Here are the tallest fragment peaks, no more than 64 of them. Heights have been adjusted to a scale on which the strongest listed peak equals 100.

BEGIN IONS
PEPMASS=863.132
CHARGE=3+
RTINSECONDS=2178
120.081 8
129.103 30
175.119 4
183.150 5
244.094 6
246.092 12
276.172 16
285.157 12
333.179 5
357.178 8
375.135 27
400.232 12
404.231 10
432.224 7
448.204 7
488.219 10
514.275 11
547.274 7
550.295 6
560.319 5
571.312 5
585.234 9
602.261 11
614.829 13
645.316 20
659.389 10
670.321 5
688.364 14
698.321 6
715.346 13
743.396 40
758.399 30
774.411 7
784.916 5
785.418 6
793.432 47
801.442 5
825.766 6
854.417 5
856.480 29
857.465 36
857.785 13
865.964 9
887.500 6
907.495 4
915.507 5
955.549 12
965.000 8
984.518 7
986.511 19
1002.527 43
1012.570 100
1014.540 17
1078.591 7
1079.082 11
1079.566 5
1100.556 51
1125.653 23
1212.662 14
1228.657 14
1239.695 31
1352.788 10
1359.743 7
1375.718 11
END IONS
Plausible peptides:
  IGNFKVDLDPIFKNEVIMNPQR [99%]
Modifications: none; Formula: C117H187N31O33S; Calculated monoisotopic mass: 2586.3628 Da; Intensity explained: 53%; Bonds covered: 18 of 21; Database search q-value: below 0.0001; Protein: DUF2193 domain-containing protein (MMP0961, Q6LYM9); Position in protein: 403-424; Organism: Methanococcus maripaludis; Neutral mass: 2586.374 Da
Ions assigned: F immonium at 120.081, y1 at 175.119, internal NE at 244.094, internal FK at 276.172, b3 at 285.157, y3 at 400.232, a4 at 404.231, b4 at 432.224, y4 at 514.275, b10^2 at 550.295, b5 at 560.319, y10^2 at 614.829, y5 at 645.316, b6 at 659.389, y11^2 at 688.364, y6 at 758.399, b7 at 774.411, y13-NH3^2 at 784.916, y13-NH3^2 13C at 785.418, y13^2 at 793.432, b14^2 at 801.442, y7 at 857.465, b15^2 at 865.964, b8 at 887.500, y15^2 at 907.495, b16^2 at 915.507, y16^2 at 965.000, b9-H2O at 984.518, y8 at 986.511, b9 at 1002.527, y17^2 at 1014.540, y18^2 at 1078.591, y9 at 1100.556, b11 at 1212.662, y10 at 1228.657, b12 at 1359.743, y11 at 1375.718
Another precursor seems to contribute: MNELNIGVLPVVDGEK (2+, m/z 863.96): b2 at 246.092, y3 at 333.179, b3 at 375.135, y4 at 448.204, b4 at 488.219, y5 at 547.274, b5 at 602.261, b6 at 715.346, y7 at 743.396, y8 at 856.480, y9 at 955.549, y10 at 1012.570, y11 at 1125.653, y12 at 1239.695, y13 at 1352.788

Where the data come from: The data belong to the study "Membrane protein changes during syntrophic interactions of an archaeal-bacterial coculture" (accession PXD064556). Species in the dataset: Nitratidesulfovibrio vulgaris str. Hildenborough and Methanococcus maripaludis S2. Experimental condition: treatment: monoculture; material: whole cells; medium: CCMA medium, anaerobic, 37 °C; time: stationary phase. The proteins had been digested by trypsin. Mass spectrometer: Orbitrap Exploris 480. Fragmentation method: HCD.